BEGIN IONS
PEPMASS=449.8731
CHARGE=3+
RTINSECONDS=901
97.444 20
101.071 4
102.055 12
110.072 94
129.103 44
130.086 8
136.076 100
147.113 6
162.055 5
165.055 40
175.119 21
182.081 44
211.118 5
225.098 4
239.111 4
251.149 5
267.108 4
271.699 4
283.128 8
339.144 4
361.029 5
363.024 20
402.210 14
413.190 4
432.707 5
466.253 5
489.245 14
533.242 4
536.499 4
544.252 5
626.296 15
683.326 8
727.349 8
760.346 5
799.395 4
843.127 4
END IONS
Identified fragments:
y1 +Y	182.081
y2 +T	283.128
b4	402.210
b5 +S	489.245
b6 +H	626.296
b7 +T	727.349
b8(2+) +H	432.707
b10(2+) +SN	533.242
internal HT-CO	211.118
internal SH	225.098
internal HT	239.111
H immonium	110.072
Y immonium	136.076
Top hit: RSSASHTHSNTY (prob. 0.99)
Modifications: none; Intensity explained: 57%; Backbone bonds with an ion: 7 of 11; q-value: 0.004; Protein match: Adenomatous polyposis coli protein (Apc, Q61315); Location: 922-933; Taxon: Mus musculus; Measured neutral mass: 1346.597 Da; Specificity: one end was not made by the enzyme

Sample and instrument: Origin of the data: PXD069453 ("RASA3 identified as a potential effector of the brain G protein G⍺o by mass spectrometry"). Material from Mus musculus was analysed. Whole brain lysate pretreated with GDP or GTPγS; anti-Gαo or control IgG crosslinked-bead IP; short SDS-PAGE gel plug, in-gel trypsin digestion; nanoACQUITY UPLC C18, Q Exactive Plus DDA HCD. Recorded for this sample: material: whole brain lysate immunoprecipitate; treatment: anti-Gαo IP, GDP; dose: 100 µM nucleotide; extract: gel plug in-gel tryptic digest. Digestion protease: trypsin. Note that the data were acquired on Q Exactive Plus with HCD fragmentation.